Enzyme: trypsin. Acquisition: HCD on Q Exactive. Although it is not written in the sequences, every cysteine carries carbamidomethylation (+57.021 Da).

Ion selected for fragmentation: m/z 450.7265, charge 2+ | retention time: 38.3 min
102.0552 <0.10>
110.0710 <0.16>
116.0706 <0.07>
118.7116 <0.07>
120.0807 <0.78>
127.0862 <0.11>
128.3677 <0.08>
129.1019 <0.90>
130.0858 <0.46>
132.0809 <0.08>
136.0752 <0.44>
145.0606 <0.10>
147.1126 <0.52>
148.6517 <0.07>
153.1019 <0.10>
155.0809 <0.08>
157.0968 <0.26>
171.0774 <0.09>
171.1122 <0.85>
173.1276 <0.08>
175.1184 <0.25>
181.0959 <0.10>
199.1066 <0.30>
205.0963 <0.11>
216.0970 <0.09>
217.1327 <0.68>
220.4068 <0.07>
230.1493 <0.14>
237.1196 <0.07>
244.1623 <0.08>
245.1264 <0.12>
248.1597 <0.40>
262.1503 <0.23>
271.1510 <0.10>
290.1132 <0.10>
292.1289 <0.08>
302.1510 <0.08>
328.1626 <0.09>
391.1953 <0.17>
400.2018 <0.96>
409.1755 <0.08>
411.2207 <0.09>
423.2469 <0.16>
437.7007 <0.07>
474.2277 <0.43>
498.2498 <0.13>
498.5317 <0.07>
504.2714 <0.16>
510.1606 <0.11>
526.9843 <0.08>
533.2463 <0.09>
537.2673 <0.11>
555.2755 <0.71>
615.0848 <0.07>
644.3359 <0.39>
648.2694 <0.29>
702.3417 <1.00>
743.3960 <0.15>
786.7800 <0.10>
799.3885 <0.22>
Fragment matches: 147.1126 (y1), 248.1597 (y2), 411.2207 (y3), 498.2498 (y4), 555.2755 (y5), 702.3417 (y6), 799.3885 (y7), 400.2018 (y7^2), 199.1066 (b2), 129.1019 (y1-H2O), 130.0858 (y1-NH3), 230.1493 (y2-H2O), 537.2673 (y5-H2O), 391.1953 (y7-H2O^2), 181.0959 (b2-H2O), 328.1626 (b3-H2O), 171.1122 (a2), 145.0606 (int GS), 205.0963 (int FG), 217.1327 (int PF-CO), 245.1264 (int PF), 292.1289 (int FGS), 120.0807 (imm F), 136.0752 (imm Y)
Putative peptide: TPFGSYTK
Assignment confidence: near certain, 99%
Modified residues: none; Chemical formula: C42H61N9O13; Calculated mass: 899.4389 Da; Error: -0.5 ppm; Backbone bonds with an ion: 7 of 7; Neutral mass: 899.438 Da; Stretches of unproven order: none